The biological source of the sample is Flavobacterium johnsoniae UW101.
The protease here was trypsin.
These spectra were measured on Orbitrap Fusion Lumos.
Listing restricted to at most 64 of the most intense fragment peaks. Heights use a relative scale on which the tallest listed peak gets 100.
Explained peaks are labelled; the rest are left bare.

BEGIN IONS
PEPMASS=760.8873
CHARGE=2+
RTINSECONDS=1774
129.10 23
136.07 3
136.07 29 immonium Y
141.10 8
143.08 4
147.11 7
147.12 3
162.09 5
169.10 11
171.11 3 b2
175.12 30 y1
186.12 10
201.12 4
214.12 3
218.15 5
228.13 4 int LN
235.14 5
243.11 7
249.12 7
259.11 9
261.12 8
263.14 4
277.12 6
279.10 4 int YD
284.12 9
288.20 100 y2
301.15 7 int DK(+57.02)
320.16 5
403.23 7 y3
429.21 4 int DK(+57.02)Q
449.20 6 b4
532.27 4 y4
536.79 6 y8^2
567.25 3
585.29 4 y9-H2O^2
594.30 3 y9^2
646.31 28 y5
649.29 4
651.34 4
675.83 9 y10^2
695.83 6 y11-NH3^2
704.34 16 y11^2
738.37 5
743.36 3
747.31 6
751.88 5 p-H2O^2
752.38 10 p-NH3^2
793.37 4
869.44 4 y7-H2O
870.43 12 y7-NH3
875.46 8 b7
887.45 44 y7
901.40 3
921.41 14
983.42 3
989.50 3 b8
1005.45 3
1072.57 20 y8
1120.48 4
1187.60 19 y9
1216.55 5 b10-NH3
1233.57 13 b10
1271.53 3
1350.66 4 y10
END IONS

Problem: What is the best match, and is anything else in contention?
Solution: LGYDK(+57.02)QLNEDLR
Probability correct: 0.90

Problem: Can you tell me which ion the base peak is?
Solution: The ion at m/z 288.20 is y2, corresponding to the last 2 residues (LR), charge 1+.

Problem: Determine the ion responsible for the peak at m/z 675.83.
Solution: Peak m/z 675.83 -> y10^2: the last 10 residues (YDKQLNEDLR), charge 2+.

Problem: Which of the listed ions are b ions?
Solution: b2, b4, b7, b8 and b10.